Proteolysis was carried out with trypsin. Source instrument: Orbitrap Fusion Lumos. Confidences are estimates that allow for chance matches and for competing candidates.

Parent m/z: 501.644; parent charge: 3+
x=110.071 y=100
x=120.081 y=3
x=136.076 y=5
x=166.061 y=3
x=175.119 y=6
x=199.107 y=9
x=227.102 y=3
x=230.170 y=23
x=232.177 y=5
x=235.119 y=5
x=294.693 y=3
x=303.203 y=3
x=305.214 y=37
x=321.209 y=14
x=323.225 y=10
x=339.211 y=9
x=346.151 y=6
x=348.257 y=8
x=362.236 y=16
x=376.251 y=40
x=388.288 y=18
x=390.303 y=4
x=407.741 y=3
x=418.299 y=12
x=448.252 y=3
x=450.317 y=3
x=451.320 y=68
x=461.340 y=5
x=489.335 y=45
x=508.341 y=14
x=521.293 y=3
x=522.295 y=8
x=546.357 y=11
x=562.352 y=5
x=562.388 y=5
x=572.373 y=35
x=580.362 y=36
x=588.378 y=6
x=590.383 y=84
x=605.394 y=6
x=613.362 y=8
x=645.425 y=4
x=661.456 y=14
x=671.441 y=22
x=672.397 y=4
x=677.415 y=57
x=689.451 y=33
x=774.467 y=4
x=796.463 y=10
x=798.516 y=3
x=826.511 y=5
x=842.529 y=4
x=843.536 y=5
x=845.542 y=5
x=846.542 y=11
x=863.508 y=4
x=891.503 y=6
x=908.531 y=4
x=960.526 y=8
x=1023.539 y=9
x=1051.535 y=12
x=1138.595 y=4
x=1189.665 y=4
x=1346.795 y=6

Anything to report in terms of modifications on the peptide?
Yes (a TMTpro tag on the N-terminus and a TMTpro tag on K8).

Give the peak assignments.
110.07 -> Imm-H, 590.38 -> b3, 451.32 -> y1, 677.42 -> y3, 489.34 -> b2, 376.25 -> b1, 305.21 -> cleaved tag, 580.36 -> y2, 572.37 -> b3-H2O, 689.45 -> b4, 671.44 -> b4-H2O, 661.46 -> a4, 796.46 -> y4-H2O, 339.21 -> y3^2+, 199.11 -> internal PE-CO, 348.26 -> a1, 562.35 -> y2-H2O, 461.34 -> a2, 826.51 -> b5, 235.12 -> internal HP, 562.39 -> a3, 227.10 -> internal PE, 407.74 -> y4^2+, 798.52 -> a5

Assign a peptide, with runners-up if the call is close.
(tmtpro)-AITVHPEK(tmtpro)
Est. probability: 99%